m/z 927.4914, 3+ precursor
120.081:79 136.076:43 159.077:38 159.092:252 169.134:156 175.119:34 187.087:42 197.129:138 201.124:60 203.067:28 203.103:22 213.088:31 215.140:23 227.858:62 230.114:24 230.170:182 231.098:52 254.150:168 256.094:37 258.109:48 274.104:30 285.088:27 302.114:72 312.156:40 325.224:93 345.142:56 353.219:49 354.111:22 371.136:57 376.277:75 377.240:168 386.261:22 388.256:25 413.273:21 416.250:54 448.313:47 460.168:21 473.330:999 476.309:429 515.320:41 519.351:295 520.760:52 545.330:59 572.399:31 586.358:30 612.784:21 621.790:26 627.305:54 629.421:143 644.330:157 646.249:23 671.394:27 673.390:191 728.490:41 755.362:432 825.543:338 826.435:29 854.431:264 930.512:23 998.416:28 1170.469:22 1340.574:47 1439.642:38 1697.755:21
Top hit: [TMT6plex]-FVC[Trioxidation]QVWDSAADITEIPVGVPK[TMT6plex]
Est. probability: 0.90
Calculated monoisotopic mass: 2779.4508 Da
Matched intensity: 73%
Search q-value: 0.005
Source protein: LD15586p (l(2)k09913, Q7K274)
Residues: 245-265
Taxon: Drosophila melanogaster
Neutral mass: 2779.452 Da
Order taken from the database: W6-I15
Fragment matches: 376.28 = y1 +K[TMT6plex], 473.33 = y2 +P, 572.40 = y3 +V, 629.42 = y4 +G, 728.49 = y5 +V, 825.54 = y6 +P, 413.27 = y6++, 377.24 = b1 +[TMT6plex]-F, 476.31 = b2 +V, 627.31 = b3 +C[Trioxidation], 755.36 = b4 +Q, 854.43 = b5 +V, 448.31 = a2, 826.44 = a5, 159.08 = int(SA), 169.13 = int(PV-CO), 197.13 = int(PV), 203.07 = int(DS), 203.10 = int(TE-CO), 213.09 = int(TE-H2O), 215.14 = int(IT), 230.11 = int(SAA), 231.10 = int(TE), 254.15 = int(PVG), 256.09 = int(DSA-H2O), 258.11 = int(AAD), 274.10 = int(DSA), 302.11 = int(WD), 345.14 = int(DSAA), 353.22 = int(PVGV), 120.08 = F immonium, 159.09 = W immonium, 230.17 = whole tag

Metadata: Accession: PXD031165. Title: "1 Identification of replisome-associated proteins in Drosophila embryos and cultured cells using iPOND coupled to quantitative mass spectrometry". The biological source of the sample is Drosophila melanogaster. Sample conditions: extract: iPOND streptavidin pull-down of EdU-labelled nascent chromatin; multiplexed conditions: EdU pulse and thymidine chase replicates. Cleaved with trypsin. Peptide fragmentation: HCD.